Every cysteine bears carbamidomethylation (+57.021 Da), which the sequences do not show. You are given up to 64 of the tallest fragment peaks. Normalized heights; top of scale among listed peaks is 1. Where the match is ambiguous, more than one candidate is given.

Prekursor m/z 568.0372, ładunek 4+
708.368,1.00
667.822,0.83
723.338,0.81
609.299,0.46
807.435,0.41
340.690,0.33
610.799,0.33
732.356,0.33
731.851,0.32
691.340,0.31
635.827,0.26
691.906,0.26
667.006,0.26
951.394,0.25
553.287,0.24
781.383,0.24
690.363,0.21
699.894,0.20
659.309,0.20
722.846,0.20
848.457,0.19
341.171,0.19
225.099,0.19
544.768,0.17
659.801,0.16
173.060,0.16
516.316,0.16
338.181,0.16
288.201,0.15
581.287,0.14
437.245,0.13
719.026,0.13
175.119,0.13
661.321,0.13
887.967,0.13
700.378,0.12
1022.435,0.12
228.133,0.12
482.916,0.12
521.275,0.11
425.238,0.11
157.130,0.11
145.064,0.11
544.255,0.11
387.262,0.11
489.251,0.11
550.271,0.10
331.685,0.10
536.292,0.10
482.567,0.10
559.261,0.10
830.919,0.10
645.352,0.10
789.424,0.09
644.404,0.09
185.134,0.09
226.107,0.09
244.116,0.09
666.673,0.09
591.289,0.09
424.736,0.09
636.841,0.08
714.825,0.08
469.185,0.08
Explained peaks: y1+ 175.119, y2+ 288.201, y4+ 516.316, y5+ 644.404, y7+ 848.457, y7++ 424.736, y8++ 489.251, y9++ 553.287, y10++ 610.799, y11++ 667.822, y12++ 731.851, y13++ 781.383, y14++ 830.919, y17+++ 666.673, b6+ 609.299, b7+ 708.368, b8+ 807.435, b18+++ 661.321, y9-NH3++ 544.768, y11-NH3++ 659.309, y12-H2O++ 722.846, y12-NH3++ 723.338, b6-H2O+ 591.289, b7-H2O+ 690.363, b7-NH3+ 691.340, b8-H2O+ 789.424, SH internal 225.099, VQ internal 228.133, SHL internal 338.181, y12++ M+1 732.356
Candidates, best first:
1) N[Deamidated]GVSHLVVQNDQEGM[Oxidation]KEVLR, very likely
Modified residues: deamidation on N1 and oxidation on M15 | Molecular formula: C94H157N29O34S | Calculated monoisotopic mass: 2268.1168 Da | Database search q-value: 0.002 | Protein match: Acetyl-CoA carboxylase ACC1 (ACC1, S8FE00) | Position in protein: 2172-2191 | Protein's organism: Toxoplasma gondii | Precursor neutral mass: 2268.120 Da

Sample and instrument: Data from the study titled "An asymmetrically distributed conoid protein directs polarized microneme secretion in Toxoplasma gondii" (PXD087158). The sample was taken from Toxoplasma gondii ME49. The sample: extract: streptavidin enrichment of biotinylated proteins, in-gel tryptic digest. Digestion was done with trypsin.